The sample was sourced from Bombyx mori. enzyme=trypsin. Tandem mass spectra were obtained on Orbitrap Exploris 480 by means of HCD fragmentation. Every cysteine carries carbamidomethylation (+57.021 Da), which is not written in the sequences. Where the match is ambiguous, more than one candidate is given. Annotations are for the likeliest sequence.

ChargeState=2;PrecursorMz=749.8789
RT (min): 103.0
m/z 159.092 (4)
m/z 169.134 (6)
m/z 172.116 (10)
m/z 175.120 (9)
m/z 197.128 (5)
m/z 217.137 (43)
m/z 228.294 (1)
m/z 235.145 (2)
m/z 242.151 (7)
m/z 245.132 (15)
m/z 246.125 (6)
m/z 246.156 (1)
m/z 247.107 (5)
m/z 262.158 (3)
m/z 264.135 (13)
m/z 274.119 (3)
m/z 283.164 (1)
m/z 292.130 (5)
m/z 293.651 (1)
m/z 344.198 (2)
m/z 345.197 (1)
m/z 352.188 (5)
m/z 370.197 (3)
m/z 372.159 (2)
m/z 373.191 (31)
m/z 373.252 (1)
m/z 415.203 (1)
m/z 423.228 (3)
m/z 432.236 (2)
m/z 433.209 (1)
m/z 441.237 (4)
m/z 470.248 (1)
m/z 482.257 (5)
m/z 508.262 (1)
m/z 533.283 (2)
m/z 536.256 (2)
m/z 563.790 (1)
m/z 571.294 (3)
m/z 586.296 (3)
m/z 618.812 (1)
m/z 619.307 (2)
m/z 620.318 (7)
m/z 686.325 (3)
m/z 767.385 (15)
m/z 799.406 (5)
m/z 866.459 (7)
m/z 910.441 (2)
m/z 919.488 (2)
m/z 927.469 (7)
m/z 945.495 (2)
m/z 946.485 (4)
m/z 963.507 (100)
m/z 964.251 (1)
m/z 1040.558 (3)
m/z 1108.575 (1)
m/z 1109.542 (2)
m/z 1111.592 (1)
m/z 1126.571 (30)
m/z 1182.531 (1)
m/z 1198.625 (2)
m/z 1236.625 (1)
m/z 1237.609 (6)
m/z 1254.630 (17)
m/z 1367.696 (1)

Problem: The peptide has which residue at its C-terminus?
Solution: R, arginine.

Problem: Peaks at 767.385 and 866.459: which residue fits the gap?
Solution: Measured gap 99.074 versus residue mass 99.068: a match to valine (V).

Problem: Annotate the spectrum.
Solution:
  175.120 y1 +R
  246.156 y2 +A
  432.236 y3 +W
  533.283 y4 +T
  620.318 y5 +S
  767.385 y6 +F
  866.459 y7 +V
  963.507 y8 +P
  482.257 y8++
  1126.571 y9 +Y
  563.790 y9++
  1254.630 y10 +Q
  245.132 b2 +MI
  373.191 b3 +Q
  536.256 b4 +Y
  945.495 y8-H2O
  946.485 y8-NH3
  1109.542 y9-NH3
  1236.625 y10-H2O
  1237.609 y10-NH3
  618.812 y10-H2O++
  619.307 y10-NH3++
  217.137 a2
  345.197 a3
  508.262 a4
  169.134 int PV-CO
  197.128 int PV
  242.151 int IQ
  264.135 int QY-CO
  292.130 int QY
  344.198 int PVF
  159.092 immonium W

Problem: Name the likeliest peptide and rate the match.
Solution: MIQYPVFSTWAR
Match confidence: 0.99

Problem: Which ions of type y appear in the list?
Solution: y1, y2, y3, y4, y5, y6, y7, y8, y9 and y10.

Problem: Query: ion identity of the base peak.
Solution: The peak at m/z 963.507 is assigned to y8, which represents the last 8 residues (PVFSTWAR), charge 1+.

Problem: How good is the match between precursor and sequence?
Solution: theoretical_mz=749.8792; error=-0.4 ppm.